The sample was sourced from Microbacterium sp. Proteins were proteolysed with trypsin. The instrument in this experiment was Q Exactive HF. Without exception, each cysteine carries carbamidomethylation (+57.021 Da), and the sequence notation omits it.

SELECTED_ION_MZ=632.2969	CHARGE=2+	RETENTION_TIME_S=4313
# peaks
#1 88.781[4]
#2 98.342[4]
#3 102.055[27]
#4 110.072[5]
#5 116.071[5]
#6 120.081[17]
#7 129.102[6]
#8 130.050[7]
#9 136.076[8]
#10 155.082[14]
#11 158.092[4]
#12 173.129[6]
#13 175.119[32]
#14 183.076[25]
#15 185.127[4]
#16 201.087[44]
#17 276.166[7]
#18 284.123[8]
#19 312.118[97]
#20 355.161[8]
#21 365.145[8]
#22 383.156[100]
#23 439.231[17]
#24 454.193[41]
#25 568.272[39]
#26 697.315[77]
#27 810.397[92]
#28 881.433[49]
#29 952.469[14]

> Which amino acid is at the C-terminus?
It is arginine (R).

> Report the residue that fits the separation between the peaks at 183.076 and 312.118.
The gap equals 129.042 and corresponds to glutamate (E), which has a residue mass of 129.043.

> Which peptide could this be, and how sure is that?
[Gln->pyro-Glu]-QAEAALEEYTR, 99%

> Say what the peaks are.
* 175.119 = y1
* 276.166 = y2
* 439.231 = y3
* 568.272 = y4
* 697.315 = y5
* 810.397 = y6
* 881.433 = y7
* 952.469 = y8
* 183.076 = b2
* 312.118 = b3
* 383.156 = b4
* 454.193 = b5
* 158.092 = y1-NH3
* 365.145 = b4-H2O
* 155.082 = a2
* 284.123 = a3
* 355.161 = a4
* 185.127 = internal-AL
* 201.087 = internal-AE
* 102.055 = imm. E
* 136.076 = imm. Y

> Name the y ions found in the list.
y1, y2, y3, y4, y5, y6, y7 and y8.

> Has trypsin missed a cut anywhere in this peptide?
There are none.